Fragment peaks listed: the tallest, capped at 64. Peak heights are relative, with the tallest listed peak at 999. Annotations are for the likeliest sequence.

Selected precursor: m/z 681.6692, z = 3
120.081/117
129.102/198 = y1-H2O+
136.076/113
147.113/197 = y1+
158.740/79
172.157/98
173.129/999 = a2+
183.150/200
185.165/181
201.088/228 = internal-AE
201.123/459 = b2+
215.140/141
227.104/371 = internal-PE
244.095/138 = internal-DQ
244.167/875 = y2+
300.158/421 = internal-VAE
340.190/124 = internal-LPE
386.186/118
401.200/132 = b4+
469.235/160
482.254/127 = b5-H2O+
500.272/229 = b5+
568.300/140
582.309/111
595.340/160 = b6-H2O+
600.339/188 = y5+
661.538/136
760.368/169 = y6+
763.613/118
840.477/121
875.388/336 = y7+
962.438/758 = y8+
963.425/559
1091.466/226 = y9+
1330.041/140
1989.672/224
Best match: TVAEVLPELESN(+0.98)C(+57.02)DQLPK, 99%
PTMs: deamidation on N12 and carbamidomethylation on C13; Elemental formula: C87H143N21O33S; Explained intensity: 70%; Cleavages seen: 10 of 17; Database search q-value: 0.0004; Stretches of unproven order: T1-V2, A3-E4, L6-L9, D14-L16

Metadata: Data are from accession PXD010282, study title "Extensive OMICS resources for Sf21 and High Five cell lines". Species in the dataset: Spodoptera frugiperda and Trichoplusia ni. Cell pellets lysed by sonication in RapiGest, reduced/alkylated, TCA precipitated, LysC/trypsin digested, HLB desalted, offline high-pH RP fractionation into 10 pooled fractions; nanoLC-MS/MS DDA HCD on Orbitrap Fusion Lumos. Experimental condition: strain: High Five; material: cells; extract: tryptic peptides, high pH reversed-phase prefractionated; method: MaxQuant Andromeda peak list, HCD FTMS. Proteins were cut into peptides with trypsin. Multiply charged fragments may be listed at their singly charged m/z, since the data were charge-deconvoluted.